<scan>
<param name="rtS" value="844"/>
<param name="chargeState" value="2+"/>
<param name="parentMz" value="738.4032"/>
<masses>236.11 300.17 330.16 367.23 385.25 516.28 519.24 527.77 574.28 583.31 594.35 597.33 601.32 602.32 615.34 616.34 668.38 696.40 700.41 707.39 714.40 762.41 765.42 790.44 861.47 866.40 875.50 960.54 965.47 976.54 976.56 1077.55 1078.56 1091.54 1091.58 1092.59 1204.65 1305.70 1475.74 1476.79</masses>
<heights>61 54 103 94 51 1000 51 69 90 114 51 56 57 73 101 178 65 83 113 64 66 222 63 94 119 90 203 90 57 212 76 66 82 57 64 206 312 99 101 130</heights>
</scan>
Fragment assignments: b3-H2O+ = 367.23, b3+ = 385.25, y5+ = 516.28, b5-H2O+ = 583.31, y6-H2O+ = 597.33, b5+ = 601.32, y6+ = 615.34, b6-H2O+ = 696.40, b6+ = 714.40, y7+ = 762.41, b7+ = 861.47, y8+ = 875.50, b8+ = 960.54, y9+ = 976.54, y10+ = 1091.58, y11+ = 1204.65, y12+ = 1305.70
First choice: (cam)-LTLDTIFVPNTGK
Reliability: high, 85%
Calculated monoisotopic mass: 1474.8031 Da | Mass error: -7.7 ppm | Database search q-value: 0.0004 | From protein: Non-selective voltage-gated ion channel VDAC3 (Vdac3, Q60931) | Location: 97-109 | Organism: Mus musculus | Residues whose order the peaks leave open: P9-K13

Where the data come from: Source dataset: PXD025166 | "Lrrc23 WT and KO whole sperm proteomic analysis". Biological source: Mus musculus. The proteins were cleaved with trypsin. Spectra were acquired on timsTOF Pro.